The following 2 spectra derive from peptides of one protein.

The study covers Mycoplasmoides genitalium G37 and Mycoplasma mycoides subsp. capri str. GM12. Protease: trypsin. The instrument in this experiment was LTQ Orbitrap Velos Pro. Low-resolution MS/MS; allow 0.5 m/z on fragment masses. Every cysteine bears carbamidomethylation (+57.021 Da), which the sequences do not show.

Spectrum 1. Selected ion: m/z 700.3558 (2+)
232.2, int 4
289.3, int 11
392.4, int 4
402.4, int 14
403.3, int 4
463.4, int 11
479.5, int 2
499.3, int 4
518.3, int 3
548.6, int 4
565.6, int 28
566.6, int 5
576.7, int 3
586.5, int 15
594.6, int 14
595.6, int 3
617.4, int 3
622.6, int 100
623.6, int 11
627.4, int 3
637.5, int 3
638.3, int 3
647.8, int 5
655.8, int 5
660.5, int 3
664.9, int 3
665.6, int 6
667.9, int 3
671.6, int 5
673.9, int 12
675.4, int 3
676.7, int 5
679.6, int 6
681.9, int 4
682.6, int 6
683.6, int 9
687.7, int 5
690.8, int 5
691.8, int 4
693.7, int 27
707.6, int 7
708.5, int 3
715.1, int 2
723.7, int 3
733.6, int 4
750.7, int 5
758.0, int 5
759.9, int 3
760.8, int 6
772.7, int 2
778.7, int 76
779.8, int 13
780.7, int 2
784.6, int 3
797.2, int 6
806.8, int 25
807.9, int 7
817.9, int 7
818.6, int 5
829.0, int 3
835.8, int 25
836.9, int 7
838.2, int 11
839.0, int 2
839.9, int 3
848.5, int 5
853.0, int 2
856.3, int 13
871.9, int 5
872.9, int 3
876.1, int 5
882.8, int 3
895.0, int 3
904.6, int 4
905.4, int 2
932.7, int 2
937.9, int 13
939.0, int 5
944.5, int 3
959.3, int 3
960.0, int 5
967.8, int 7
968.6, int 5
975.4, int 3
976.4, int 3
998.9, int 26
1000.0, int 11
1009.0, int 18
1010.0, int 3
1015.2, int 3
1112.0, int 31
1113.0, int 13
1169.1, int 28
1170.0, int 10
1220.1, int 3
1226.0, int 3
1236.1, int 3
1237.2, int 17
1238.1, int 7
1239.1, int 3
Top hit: DLYAMIAGYLGGR, 0.99
Ion assignments: y3 (289.3) | y4 (402.4) | y5 (565.6) | y6 (622.6) | y7 (693.7) | y8 (806.8) | y9 (937.9) | y10 (1009.0) | y11++ (586.5) | b3 (392.4) | b4 (463.4) | b5 (594.6) | b6 (707.6) | b7 (778.7) | b8 (835.8) | b9 (998.9) | b10 (1112.0) | b12 (1226.0) | y5-NH3 (548.6) | y7-NH3 (676.7) | y4 isotope (403.3) | b5 isotope (595.6) | y6 isotope (623.6) | b6 isotope (708.5) | b7 isotope (779.8) | y8 isotope (807.9) | b8 isotope (836.9) | y9 isotope (939.0) | b9 isotope (1000.0) | y10 isotope (1010.0) | b10 isotope (1113.0)

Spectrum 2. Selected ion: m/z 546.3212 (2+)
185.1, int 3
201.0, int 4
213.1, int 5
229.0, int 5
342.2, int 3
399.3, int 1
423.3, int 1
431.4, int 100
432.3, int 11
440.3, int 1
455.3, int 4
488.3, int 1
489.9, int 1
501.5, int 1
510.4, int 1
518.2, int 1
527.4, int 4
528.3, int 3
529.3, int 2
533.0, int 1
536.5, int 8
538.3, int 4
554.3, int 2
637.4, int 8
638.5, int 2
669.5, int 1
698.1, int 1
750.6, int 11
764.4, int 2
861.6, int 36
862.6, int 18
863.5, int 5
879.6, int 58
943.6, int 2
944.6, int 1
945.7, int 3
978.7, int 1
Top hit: LVELVDYLK, 0.99
Ion assignments: y4 (538.3) | y5 (637.4) | y6 (750.6) | y7 (879.6) | b2 (213.1) | b3 (342.2) | b4 (455.3) | b8 (945.7) | y7-H2O++ (431.4) | b5-H2O (536.5) | a2 (185.1) | y5 isotope (638.5)

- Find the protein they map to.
  ATP-dependent zinc metalloprotease FtsH (ftsH, A0AAE2EIY8, Mycoplasma mycoides).

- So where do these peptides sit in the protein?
  LVELVDYLK (182-190), DLYAMIAGYLGGR (477-489).

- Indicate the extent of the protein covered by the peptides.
  That is 22 of 648 residues, so 3%.